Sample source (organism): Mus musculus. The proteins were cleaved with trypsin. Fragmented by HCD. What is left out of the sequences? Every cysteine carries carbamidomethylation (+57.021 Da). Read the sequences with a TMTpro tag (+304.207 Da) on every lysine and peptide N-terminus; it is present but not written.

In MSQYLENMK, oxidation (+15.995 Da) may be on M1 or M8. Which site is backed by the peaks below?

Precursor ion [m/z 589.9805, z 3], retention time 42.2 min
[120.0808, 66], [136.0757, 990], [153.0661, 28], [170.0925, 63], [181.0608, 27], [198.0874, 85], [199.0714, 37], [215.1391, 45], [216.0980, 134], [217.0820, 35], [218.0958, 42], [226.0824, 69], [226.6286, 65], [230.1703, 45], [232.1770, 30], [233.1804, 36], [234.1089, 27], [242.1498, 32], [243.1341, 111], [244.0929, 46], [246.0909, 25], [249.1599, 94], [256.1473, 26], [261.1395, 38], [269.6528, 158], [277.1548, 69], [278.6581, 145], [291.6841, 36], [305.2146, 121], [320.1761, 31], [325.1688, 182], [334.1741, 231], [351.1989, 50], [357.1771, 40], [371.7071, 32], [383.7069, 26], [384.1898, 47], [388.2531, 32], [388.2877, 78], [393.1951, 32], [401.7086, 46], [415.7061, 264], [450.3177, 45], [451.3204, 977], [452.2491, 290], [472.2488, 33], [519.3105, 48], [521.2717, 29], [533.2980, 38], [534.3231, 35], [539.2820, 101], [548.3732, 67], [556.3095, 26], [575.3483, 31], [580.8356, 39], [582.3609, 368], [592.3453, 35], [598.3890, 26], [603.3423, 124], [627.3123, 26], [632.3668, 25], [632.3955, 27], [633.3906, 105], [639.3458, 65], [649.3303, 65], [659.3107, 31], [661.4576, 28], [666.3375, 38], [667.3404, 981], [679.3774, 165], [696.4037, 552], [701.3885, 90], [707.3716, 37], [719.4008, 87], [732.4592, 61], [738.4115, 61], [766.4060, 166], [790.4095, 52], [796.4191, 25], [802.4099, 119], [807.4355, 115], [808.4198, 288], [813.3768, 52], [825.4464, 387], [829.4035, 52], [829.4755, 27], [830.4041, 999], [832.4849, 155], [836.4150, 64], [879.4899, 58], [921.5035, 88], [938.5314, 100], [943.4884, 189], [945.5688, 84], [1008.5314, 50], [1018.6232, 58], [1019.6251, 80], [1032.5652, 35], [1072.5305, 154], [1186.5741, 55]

site: M1 | peptide: M[Oxidation]SQYLENMK. Evidence: b3 at 667.3404, y3 at 696.4037 and b4 at 830.4041. Fits M1. Does not fit M8.

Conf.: almost certain, 99%
Peaks accounted for: 830.4041 b4, 136.0757 immonium Y, 667.3404 b3, 451.3204 y1, 696.4037 y3, 825.4464 y4, 582.3609 y2, 452.2491 b1, 808.4198 y4-NH3, 943.4884 b5, 766.4060 b4-CH4SO, 679.3774 y3-NH3, 1072.5305 b6, 216.0980 int SQ, 603.3423 b3-CH4SO, 305.2146 intact tag, 802.4099 a4, 807.4355 y4-H2O, 243.1341 int LE, 539.2820 b2, 938.5314 y5, 249.1599 int YL-CO, 921.5035 y5-NH3, 198.0874 int SQ-H2O, 226.0824 int EN-H2O, 277.1548 int YL, 639.3458 a3, 649.3303 b3-H2O, 879.4899 b5-CH4SO, 1186.5741 b7, 813.3768 b4-NH3, 1008.5314 b6-CH4SO, 244.0929 int EN, 215.1391 int LE-CO, 218.0958 int NM-CO, 357.1771 int LEN, 291.6841 y2^2, 521.2717 b2-H2O, 246.0909 int NM